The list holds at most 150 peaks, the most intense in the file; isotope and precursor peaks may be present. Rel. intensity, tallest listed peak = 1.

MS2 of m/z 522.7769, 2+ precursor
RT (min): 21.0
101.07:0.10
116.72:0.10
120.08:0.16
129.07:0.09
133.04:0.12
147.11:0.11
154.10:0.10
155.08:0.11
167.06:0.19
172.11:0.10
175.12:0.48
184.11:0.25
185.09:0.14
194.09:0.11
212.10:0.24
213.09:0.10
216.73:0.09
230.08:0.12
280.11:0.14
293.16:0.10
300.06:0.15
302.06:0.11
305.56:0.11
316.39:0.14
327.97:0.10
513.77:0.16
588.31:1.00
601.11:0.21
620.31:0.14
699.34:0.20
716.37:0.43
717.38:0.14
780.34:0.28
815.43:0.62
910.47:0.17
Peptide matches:
1. QTVQGEINR | 0.99
Modifications: none
Matched intensity: 48%
Bonds covered: 4 of 8
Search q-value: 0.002
Neutral mass: 1043.539 Da
Ions assigned:
ion	m/z
a1	101.07
y1	175.12
b2-H2O	212.10
b2-NH3	213.09
parent-H2O++	513.77
y5	588.31
y6-NH3	699.34
y6	716.37
y7	815.43

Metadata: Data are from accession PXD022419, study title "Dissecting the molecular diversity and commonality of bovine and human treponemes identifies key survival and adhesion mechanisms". Sample details: organism: Treponema pedis; material: cell pellet. Proteins were proteolysed with trypsin. Instrument | Q Exactive.